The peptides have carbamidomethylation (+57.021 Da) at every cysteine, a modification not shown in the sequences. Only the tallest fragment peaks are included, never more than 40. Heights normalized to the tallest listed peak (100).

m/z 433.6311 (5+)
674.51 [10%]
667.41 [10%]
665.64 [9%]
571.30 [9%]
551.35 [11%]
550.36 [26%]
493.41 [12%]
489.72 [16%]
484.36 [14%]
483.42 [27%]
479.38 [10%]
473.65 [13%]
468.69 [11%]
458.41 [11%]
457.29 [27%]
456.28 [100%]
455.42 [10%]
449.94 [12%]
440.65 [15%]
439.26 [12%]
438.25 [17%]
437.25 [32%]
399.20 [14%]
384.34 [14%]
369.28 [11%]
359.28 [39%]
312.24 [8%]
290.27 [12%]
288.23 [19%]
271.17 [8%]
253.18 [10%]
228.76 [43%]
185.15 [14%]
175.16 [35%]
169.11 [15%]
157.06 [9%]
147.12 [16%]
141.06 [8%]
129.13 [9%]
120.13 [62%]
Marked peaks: 175.16 (y1 +R) | 288.23 (y2 +I) | 359.28 (y3 +A) | 456.28 (y4 +P) | 228.76 (y4 2+) | 571.30 (y5 +D) | 369.28 (b3 +VLR) | 483.42 (b4 +N) | 674.51 (b12 2+) | 271.17 (y2-NH3) | 185.15 (a2 or b3 2+) | 120.13 (imm. F) | 457.29 (y4 isotope)
Best match: VLRNPADDHSKNVFDPAIR, 99%
Modified residues: none; Chemical formula: C94H150N30O29; Intensity explained: 53%; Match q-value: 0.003; Precursor neutral mass: 2163.119 Da

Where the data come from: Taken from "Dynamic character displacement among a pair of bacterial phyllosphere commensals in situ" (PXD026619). The study's record names Rhizobium sp. Leaf68 and Sphingomonas sp. Leaf257. Cleavage enzyme: trypsin. Acquired on Orbitrap Fusion with HCD. Fragment tolerance: 0.5 m/z.